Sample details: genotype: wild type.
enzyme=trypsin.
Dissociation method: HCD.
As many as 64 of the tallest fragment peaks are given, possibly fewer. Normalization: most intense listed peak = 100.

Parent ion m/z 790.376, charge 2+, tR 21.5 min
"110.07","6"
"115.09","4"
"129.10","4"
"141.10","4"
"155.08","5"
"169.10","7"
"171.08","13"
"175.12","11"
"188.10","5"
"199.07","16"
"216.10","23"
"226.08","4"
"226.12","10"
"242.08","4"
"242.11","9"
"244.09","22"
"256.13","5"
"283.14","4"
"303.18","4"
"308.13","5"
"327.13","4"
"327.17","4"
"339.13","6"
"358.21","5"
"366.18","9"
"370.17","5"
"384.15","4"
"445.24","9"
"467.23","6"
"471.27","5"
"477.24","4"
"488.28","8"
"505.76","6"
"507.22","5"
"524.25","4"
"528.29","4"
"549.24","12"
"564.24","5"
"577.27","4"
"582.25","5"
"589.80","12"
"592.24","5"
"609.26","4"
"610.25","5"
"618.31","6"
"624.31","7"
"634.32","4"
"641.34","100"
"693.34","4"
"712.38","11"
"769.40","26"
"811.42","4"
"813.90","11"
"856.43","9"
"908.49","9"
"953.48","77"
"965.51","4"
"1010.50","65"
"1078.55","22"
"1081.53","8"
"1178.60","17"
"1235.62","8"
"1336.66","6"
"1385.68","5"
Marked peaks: {"641.34": "y7", "953.48": "y11", "1010.50": "y12", "769.40": "y9", "216.10": "a2", "244.09": "b2", "1178.60": "y14", "589.80": "y14^2", "175.12": "y1", "712.38": "y8", "226.12": "internal GPA", "856.43": "y10", "242.11": "internal GPS", "1235.62": "y15", "1081.53": "y13", "169.10": "internal PA", "624.31": "y7-NH3", "467.23": "internal PAGPSG", "505.76": "y12^2", "618.31": "y15^2", "1336.66": "y16", "256.13": "internal TGP", "155.08": "internal GP", "226.08": "b2-H2O", "141.10": "internal PA-CO", "384.15": "b4-H2O", "609.26": "b7-H2O", "477.24": "y11^2", "327.13": "b3-H2O", "327.17": "internal TGPA", "283.14": "internal GPAG"}
Top hit: (+57.02)-GETGPAGPSGAPGPAGSR
Match confidence: low, 40%
Alternatives: GE(+57.02)TGPAGPSGAPGPAGSR, very low, 20%; none of these, low, 40%
Same sequence; the site is what is uncertain.
Precursor neutral mass: 1578.737 Da